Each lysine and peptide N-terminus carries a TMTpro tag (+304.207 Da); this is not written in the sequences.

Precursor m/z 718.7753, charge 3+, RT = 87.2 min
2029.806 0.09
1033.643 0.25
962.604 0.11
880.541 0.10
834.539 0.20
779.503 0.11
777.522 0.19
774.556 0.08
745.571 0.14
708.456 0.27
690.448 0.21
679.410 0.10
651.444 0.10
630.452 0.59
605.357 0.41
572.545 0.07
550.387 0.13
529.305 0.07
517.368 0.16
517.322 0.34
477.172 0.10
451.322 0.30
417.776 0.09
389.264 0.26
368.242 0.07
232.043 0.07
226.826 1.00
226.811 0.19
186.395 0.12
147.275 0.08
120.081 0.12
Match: VLLFGQAIQTAGTVK
Confidence in the match: 99%
Modified residues: only the fixed ones; Elemental formula: C87[13C]14H170N20[15N]4O26; Precursor mass error: -1.3 ppm; Share of listed intensity explained: 46%; Backbone bonds with an ion: 12 of 14; Observed mass: 2153.304 Da
Assignments: 120.08 Imm-F | 451.32 y1 | 517.37 b2 | 550.39 y2 | 630.45 b3 | 651.44 y3 | 690.45 y4-H2O | 708.46 y4 | 777.52 b4 | 779.50 y5 | 834.54 b5 | 880.54 y6 | 962.60 b6 | 1033.64 b7

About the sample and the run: The proteins underwent trypsin digestion. The measurements were made on Orbitrap Fusion Lumos.